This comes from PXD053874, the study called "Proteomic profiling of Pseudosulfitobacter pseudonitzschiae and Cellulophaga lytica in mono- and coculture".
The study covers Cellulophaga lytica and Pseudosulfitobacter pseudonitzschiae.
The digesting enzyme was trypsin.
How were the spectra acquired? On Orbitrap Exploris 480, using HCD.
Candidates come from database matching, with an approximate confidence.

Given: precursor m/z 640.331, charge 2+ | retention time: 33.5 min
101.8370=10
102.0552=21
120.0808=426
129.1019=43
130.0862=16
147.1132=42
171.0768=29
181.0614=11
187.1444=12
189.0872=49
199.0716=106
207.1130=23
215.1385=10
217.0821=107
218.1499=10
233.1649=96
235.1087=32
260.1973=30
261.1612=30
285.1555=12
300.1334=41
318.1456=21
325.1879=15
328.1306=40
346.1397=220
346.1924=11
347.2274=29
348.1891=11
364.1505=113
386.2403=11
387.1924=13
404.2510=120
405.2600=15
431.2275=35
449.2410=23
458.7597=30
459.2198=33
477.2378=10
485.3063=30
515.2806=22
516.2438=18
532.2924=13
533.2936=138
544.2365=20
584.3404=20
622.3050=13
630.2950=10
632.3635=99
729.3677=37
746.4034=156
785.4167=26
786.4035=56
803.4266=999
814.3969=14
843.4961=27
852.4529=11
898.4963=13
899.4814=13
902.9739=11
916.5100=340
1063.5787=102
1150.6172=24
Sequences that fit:
* ESFLGNVEGSLK, very high, 99%
Modifications: none
Theoretical neutral mass: 1278.6456 Da
Matched intensity: 89%
Cleavages seen: 11 of 11
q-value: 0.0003
Protein match: Histone family protein DNA-binding protein (Celly_3180, F0REI2)
Position in protein: 26-37
Taxon: Cellulophaga lytica
Fragment matches:
101.8370=10 [unknown]
102.0552=21 [a1]
120.0808=426 [imm(F)]
129.1019=43 [y1-H2O]
130.0862=16 [y1-NH3]
147.1132=42 [y1]
171.0768=29 [unknown]
181.0614=11 [unknown]
187.1444=12 [unknown]
189.0872=49 [a2]
199.0716=106 [b2-H2O]
207.1130=23 [internal SF-CO]
215.1385=10 [unknown]
217.0821=107 [b2]
218.1499=10 [unknown]
233.1649=96 [internal FL-CO]
235.1087=32 [internal SF]
260.1973=30 [y2]
261.1612=30 [internal FL]
285.1555=12 [internal LGN]
300.1334=41 [unknown]
318.1456=21 [unknown]
325.1879=15 [unknown]
328.1306=40 [unknown]
346.1397=220 [b3-H2O]
346.1924=11 [unknown]
347.2274=29 [y3]
348.1891=11 [internal SFL]
364.1505=113 [b3]
386.2403=11 [y4-H2O]
387.1924=13 [unknown]
404.2510=120 [y4]
405.2600=15 [unknown]
431.2275=35 [unknown]
449.2410=23 [a4]
458.7597=30 [y9²⁺]
459.2198=33 [b4-H2O]
477.2378=10 [b4]
485.3063=30 [unknown]
515.2806=22 [y5-H2O]
516.2438=18 [b5-H2O]
532.2924=13 [y10²⁺]
533.2936=138 [y5]
544.2365=20 [unknown]
584.3404=20 [unknown]
622.3050=13 [unknown]
630.2950=10 [b6-H2O]
632.3635=99 [y6]
729.3677=37 [unknown]
746.4034=156 [y7]
785.4167=26 [y8-H2O]
786.4035=56 [y8-NH3]
803.4266=999 [y8]
814.3969=14 [unknown]
843.4961=27 [unknown]
852.4529=11 [unknown]
898.4963=13 [y9-H2O]
899.4814=13 [y9-NH3]
902.9739=11 [unknown]
916.5100=340 [y9]
1063.5787=102 [y10]
1150.6172=24 [y11]